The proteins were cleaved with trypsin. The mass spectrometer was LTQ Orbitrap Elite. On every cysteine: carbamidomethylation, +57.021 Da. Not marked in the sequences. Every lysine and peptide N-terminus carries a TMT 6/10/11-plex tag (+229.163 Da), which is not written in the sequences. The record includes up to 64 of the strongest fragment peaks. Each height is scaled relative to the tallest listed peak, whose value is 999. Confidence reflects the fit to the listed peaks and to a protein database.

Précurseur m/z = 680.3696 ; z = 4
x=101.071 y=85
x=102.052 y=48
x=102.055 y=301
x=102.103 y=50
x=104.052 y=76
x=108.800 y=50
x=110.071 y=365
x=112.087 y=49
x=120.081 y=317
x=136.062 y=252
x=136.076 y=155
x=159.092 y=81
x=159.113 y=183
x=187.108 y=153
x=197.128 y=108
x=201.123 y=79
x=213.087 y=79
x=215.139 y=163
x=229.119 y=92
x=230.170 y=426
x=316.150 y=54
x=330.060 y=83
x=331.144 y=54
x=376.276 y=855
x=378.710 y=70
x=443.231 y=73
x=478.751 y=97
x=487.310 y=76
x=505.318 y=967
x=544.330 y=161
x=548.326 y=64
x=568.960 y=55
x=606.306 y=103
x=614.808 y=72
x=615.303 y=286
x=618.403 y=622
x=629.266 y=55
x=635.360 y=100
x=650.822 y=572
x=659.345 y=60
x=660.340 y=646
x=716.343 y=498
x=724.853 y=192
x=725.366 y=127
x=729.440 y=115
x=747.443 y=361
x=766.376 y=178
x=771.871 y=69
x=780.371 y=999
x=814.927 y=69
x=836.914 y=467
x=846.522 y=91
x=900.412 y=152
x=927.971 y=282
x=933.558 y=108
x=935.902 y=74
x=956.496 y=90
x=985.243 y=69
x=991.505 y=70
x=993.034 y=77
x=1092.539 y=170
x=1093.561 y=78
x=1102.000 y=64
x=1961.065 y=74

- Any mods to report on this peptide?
  No, none.

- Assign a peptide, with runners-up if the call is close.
  DSLDPSFTHAMQLLSVEIEK
Est. probability: 99%

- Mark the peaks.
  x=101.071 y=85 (imm. Q)
x=102.052 y=48 (unassigned)
x=102.055 y=301 (imm. E)
x=102.103 y=50 (unassigned)
x=104.052 y=76 (imm. M)
x=108.800 y=50 (unassigned)
x=110.071 y=365 (imm. H)
x=112.087 y=49 (unassigned)
x=120.081 y=317 (imm. F)
x=136.062 y=252 (unassigned)
x=136.076 y=155 (unassigned)
x=159.092 y=81 (unassigned)
x=159.113 y=183 (internal SV-CO)
x=187.108 y=153 (internal SV)
x=197.128 y=108 (unassigned)
x=201.123 y=79 (internal SL)
x=213.087 y=79 (internal DP)
x=215.139 y=163 (unassigned)
x=229.119 y=92 (internal LD)
x=230.170 y=426 (tag ion)
x=316.150 y=54 (internal SLD)
x=330.060 y=83 (unassigned)
x=331.144 y=54 (internal AMQ)
x=376.276 y=855 (y1)
x=378.710 y=70 (unassigned)
x=443.231 y=73 (unassigned)
x=478.751 y=97 (unassigned)
x=487.310 y=76 (y2-H2O)
x=505.318 y=967 (y2)
x=544.330 y=161 (unassigned)
x=548.326 y=64 (unassigned)
x=568.960 y=55 (unassigned)
x=606.306 y=103 (unassigned)
x=614.808 y=72 (unassigned)
x=615.303 y=286 (b9²⁺)
x=618.403 y=622 (y3)
x=629.266 y=55 (unassigned)
x=635.360 y=100 (unassigned)
x=650.822 y=572 (b10²⁺)
x=659.345 y=60 (unassigned)
x=660.340 y=646 (b4)
x=716.343 y=498 (b11²⁺)
x=724.853 y=192 (unassigned)
x=725.366 y=127 (unassigned)
x=729.440 y=115 (y4-H2O)
x=747.443 y=361 (y4)
x=766.376 y=178 (unassigned)
x=771.871 y=69 (unassigned)
x=780.371 y=999 (b12²⁺)
x=814.927 y=69 (unassigned)
x=836.914 y=467 (b13²⁺)
x=846.522 y=91 (unassigned)
x=900.412 y=152 (unassigned)
x=927.971 y=282 (b15-H2O²⁺)
x=933.558 y=108 (unassigned)
x=935.902 y=74 (unassigned)
x=956.496 y=90 (unassigned)
x=985.243 y=69 (unassigned)
x=991.505 y=70 (unassigned)
x=993.034 y=77 (unassigned)
x=1092.539 y=170 (b8)
x=1093.561 y=78 (unassigned)
x=1102.000 y=64 (unassigned)
x=1961.065 y=74 (unassigned)

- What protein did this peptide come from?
  KH domain-containing, RNA-binding, signal transduction-associated protein 1 (Khdrbs1, Q91V33), residues 112 to 131.